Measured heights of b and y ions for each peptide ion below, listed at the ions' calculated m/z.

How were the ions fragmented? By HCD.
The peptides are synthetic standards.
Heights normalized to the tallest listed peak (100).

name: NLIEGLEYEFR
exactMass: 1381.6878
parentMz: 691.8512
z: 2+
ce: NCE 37
peaks:
  1042.484: 100.0  # y(8)
  228.134: 91.0  # b(2)
  913.441: 83.0  # y(7)
  1155.568: 58.0  # y(9)
  322.187: 53.0  # y(2)
  341.218: 39.0  # b(3)
  614.293: 38.0  # y(4)
  175.119: 28.0  # y(1)
  743.336: 24.0  # y(5)
  856.420: 11.0  # y(6)
  451.230: 8.0  # y(3)
  527.282: 1.0  # b(5)

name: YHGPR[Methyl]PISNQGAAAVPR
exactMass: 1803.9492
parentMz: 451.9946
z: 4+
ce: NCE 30
peaks:
  513.314: 100.0  # y(5)
  442.277: 72.0  # y(4)
  611.310: 56.0  # b(11)^2
  518.770: 48.0  # b(9)^2
  272.172: 44.0  # y(2)
  301.130: 42.0  # b(2)
  371.240: 27.0  # y(3)
  584.352: 20.0  # y(6)
  641.373: 20.0  # y(7)
  646.828: 18.0  # b(12)^2
  418.232: 16.0  # b(7)^2
  582.799: 15.0  # b(10)^2
  175.119: 13.0  # y(1)
  461.748: 13.0  # b(8)^2
  922.489: 7.0  # b(8)
  358.151: 6.0  # b(3)
  407.876: 5.0  # b(11)^3
  1036.532: 5.0  # b(9)
  346.182: 4.0  # b(9)^3
  483.276: 4.0  # y(14)^3
  257.161: 3.0  # y(5)^2
  388.868: 3.0  # b(10)^3
  625.320: 3.0  # b(5)
  682.347: 3.0  # b(13)^2
  835.457: 2.0  # b(7)
  313.164: 1.0  # b(5)^2

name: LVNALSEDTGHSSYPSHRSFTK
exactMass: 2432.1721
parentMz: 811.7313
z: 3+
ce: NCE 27
peaks:
  961.935: 100.0  # y(17)^2
  1111.017: 96.0  # y(20)^2
  1018.477: 57.0  # y(18)^2
  1053.996: 34.0  # y(19)^2
  918.419: 21.0  # y(16)^2
  959.506: 17.0  # y(8)
  213.160: 16.0  # b(2)
  327.203: 16.0  # b(3)
  796.384: 15.0  # y(14)^2
  398.240: 14.0  # b(4)
  853.898: 14.0  # y(15)^2
  1160.551: 5.0  # y(21)^2
  511.324: 4.0  # b(5)
  1093.517: 4.0  # b(20)^2
  1296.633: 4.0  # y(11)
  480.257: 3.0  # y(8)^2
  717.350: 3.0  # y(12)^2
  745.860: 3.0  # y(13)^2
  775.421: 2.0  # y(6)

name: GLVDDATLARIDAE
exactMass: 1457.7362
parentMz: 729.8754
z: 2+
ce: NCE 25
peaks:
  1189.570: 100.0  # y(11)
  1240.653: 55.0  # b(12)
  171.113: 50.0  # b(2)
  674.347: 43.0  # y(6)
  270.181: 37.0  # b(3)
  959.516: 31.0  # y(9)
  1074.543: 30.0  # y(10)
  219.098: 28.0  # y(2)
  620.830: 26.0  # b(12)^2
  385.208: 20.0  # b(4)
  644.823: 20.0  # y(12)^2
  1288.638: 20.0  # y(12)
  656.349: 17.0  # b(13)^2
  500.235: 14.0  # b(5)
  785.404: 14.0  # b(8)
  672.320: 5.0  # b(7)

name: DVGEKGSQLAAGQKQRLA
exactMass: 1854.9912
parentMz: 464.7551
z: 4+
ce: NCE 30
peaks:
  547.973: 100.0  # y(16)^3
  664.376: 33.0  # y(13)^2
  485.951: 29.0  # y(14)^3
  471.778: 19.0  # y(9)^2
  215.103: 15.0  # b(2)
  436.259: 13.0  # y(8)^2
  728.423: 13.0  # y(14)^2
  528.320: 11.0  # y(10)^2
  487.299: 9.0  # y(4)
  400.741: 8.0  # y(7)^2
  615.394: 7.0  # y(5)
  800.474: 7.0  # y(7)
  871.511: 7.0  # y(8)
  635.865: 5.0  # y(12)^2
  942.548: 4.0  # y(9)
  359.240: 3.0  # y(3)
  308.200: 2.0  # y(5)^2
  528.965: 2.0  # y(15)^3
  580.995: 2.0  # y(17)^3
  592.349: 2.0  # y(11)^2
  743.452: 2.0  # y(6)
  457.241: 1.0  # b(14)^3

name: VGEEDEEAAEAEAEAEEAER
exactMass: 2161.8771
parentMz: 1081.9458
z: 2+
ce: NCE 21
peaks:
  1104.480: 100.0  # y(10)
  1233.523: 75.0  # y(11)
  1059.411: 68.0  # b(10)
  1033.443: 67.0  # y(9)
  904.401: 65.0  # y(8)
  1304.560: 63.0  # y(12)
  930.369: 57.0  # b(9)
  704.321: 56.0  # y(6)
  859.332: 51.0  # b(8)
  1375.597: 44.0  # y(13)
  833.364: 42.0  # y(7)
  1130.448: 36.0  # b(11)
  788.294: 34.0  # b(7)
  633.284: 31.0  # y(5)
  1259.491: 30.0  # b(12)
  504.241: 29.0  # y(4)
  375.199: 24.0  # y(3)
  530.209: 20.0  # b(5)
  175.119: 19.0  # y(1)
  1504.640: 19.0  # y(14)
  659.252: 18.0  # b(6)
  1330.528: 17.0  # b(13)
  1459.571: 17.0  # b(14)
  304.162: 13.0  # y(2)
  415.182: 13.0  # b(4)
  1633.682: 9.0  # y(15)
  1530.608: 8.0  # b(15)
  1659.650: 8.0  # b(16)
  1748.709: 7.0  # y(16)
  1003.901: 6.0  # y(18)^2
  1032.412: 6.0  # y(19)^2
  1788.693: 6.0  # b(17)
  1988.773: 5.0  # b(19)
  286.140: 4.0  # b(3)
  939.380: 4.0  # y(17)^2
  1859.730: 3.0  # b(18)
  157.097: 2.0  # b(2)
  874.858: 1.0  # y(16)^2